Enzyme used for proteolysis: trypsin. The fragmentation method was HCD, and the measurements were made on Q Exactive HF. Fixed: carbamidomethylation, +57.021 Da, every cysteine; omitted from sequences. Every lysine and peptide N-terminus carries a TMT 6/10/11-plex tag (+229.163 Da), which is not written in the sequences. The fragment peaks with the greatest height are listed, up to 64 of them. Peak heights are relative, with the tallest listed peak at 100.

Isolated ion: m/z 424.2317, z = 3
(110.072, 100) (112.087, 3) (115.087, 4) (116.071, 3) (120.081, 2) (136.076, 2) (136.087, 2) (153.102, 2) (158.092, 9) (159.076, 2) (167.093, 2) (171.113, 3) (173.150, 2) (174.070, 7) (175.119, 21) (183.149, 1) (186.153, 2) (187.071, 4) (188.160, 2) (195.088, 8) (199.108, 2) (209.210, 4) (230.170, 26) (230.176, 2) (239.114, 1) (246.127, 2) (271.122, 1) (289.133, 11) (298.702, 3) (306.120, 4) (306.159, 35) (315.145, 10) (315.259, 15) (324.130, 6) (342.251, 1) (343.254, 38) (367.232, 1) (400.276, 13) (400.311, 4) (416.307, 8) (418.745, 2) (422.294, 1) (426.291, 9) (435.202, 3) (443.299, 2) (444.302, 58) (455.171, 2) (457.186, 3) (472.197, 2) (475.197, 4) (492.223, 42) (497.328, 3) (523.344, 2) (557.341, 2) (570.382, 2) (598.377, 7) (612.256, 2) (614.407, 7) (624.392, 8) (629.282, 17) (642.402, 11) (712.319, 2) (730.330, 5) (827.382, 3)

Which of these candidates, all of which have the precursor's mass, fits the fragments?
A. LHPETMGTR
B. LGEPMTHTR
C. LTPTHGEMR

Best fit: C
Matched b and y ion counts: 2 for A, 3 for B and 12 for C.

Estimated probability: 0.99
Fragment assignments: 110.072 -> immonium H | 112.087 -> immonium R-NH3 | 158.092 -> y1-NH3+ | 159.076 -> int(GE-CO) | 167.093 -> int(HG-CO) | 171.113 -> int(TP-CO) | 175.119 -> y1+ | 187.071 -> int(GE) | 195.088 -> int(HG) | 199.108 -> int(TP) | 230.170 -> cleaved tag | 239.114 -> int(TH) | 289.133 -> y2-NH3+ | 306.120 -> int(HGE-H2O) | 306.159 -> y2+ | 315.145 -> y5++ | 315.259 -> a1+ | 324.130 -> int(HGE) | 343.254 -> b1+ | 416.307 -> a2+ | 418.745 -> b6++ | 426.291 -> b2-H2O+ | 435.202 -> y3+ | 444.302 -> b2+ | 455.171 -> int(HGEM) | 475.197 -> y4-NH3+ | 492.223 -> y4+ | 523.344 -> b3-H2O+ | 612.256 -> y5-NH3+ | 614.407 -> a4+ | 624.392 -> b4-H2O+ | 629.282 -> y5+ | 642.402 -> b4+ | 712.319 -> y6-H2O+ | 730.330 -> y6+ | 827.382 -> y7+